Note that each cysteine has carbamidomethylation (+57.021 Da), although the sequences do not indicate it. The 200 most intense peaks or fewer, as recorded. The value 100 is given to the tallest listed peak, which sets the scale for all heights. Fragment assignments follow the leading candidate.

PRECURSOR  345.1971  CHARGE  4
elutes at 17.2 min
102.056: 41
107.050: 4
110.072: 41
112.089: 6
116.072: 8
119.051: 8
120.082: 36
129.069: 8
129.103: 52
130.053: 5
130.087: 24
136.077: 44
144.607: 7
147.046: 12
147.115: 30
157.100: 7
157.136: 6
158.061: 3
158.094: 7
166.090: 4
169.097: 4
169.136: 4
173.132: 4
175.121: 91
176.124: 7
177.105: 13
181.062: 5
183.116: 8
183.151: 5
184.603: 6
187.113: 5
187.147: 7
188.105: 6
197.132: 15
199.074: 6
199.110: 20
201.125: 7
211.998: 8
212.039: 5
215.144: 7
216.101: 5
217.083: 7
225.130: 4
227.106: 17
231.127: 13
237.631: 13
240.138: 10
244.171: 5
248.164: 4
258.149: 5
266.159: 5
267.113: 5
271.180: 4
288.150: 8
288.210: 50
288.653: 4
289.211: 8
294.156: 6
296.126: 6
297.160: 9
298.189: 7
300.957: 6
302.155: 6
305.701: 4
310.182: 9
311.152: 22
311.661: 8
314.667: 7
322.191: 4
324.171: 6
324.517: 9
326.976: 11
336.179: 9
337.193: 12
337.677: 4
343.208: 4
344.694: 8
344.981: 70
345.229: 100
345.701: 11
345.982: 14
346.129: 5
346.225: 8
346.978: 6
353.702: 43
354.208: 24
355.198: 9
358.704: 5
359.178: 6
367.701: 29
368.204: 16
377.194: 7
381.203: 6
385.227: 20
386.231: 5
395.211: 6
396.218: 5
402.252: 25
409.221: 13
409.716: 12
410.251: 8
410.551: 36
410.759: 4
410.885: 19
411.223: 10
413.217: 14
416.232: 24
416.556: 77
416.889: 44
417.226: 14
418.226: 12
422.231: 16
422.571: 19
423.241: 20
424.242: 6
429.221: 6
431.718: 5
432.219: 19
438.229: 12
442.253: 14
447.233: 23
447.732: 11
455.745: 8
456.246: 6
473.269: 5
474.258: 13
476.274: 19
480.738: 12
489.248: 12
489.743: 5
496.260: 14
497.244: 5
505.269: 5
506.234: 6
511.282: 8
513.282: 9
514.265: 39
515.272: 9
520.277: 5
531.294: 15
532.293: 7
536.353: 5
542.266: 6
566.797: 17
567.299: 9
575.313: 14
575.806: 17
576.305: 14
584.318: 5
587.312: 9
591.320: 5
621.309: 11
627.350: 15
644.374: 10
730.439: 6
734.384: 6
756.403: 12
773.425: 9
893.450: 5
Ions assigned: 175.121 = y1 +R | 288.210 = y2 +L | 144.607 = y2(2+) | 402.252 = y3 +N | 531.294 = y4 +E | 644.374 = y5 +I | 773.425 = y6 +E | 455.745 = y7(2+) +H | 584.318 = y9(2+) +EK | 422.231 = y10(3+) +P | 734.384 = b6 | 367.701 = b6(2+) | 158.094 = y1-NH3 | 271.180 = y2-NH3 | 385.227 = y3-NH3 | 513.282 = y4-H2O | 514.265 = y4-NH3 | 627.350 = y5-NH3 | 756.403 = y6-NH3 | 893.450 = y7-NH3 | 447.233 = y7-NH3(2+) | 511.282 = y8-NH3(2+) | 575.313 = y9-H2O(2+) | 575.806 = y9-NH3(2+) | 183.151 = a2 | 377.194 = int. EKH-H2O | 395.211 = int. EKH | 621.309 = int. PEKHE | 102.056 = Imm-E | 110.072 = Imm-H | 112.089 = Imm-R-NH3 | 176.124 = y1 13C | 289.211 = y2 13C | 368.204 = b6(2+) 13C | 386.231 = y3-NH3 13C | 447.732 = y7-NH3(2+) 13C | 456.246 = y7(2+) 13C | 515.272 = y4-NH3 13C | 532.293 = y4 13C | 576.305 = y9-NH3(2+) 13C
Candidate: LPEKHEIENLR
Reliability: near certain
Modified residues: none; Molecular formula: C60H100N18O19; Precursor error: +13.1 ppm; Bond coverage: 9 of 10; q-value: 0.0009; Protein match: Inverted formin-2 (INF2, Q27J81); Residues: 679-689; Neutral mass: 1376.759 Da

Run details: Origin (species): Homo sapiens. Recorded for this sample: strain: HK-2; material: cells. Proteins were cut into peptides with trypsin. Instrument used: Q Exactive. Fragmentation used: HCD.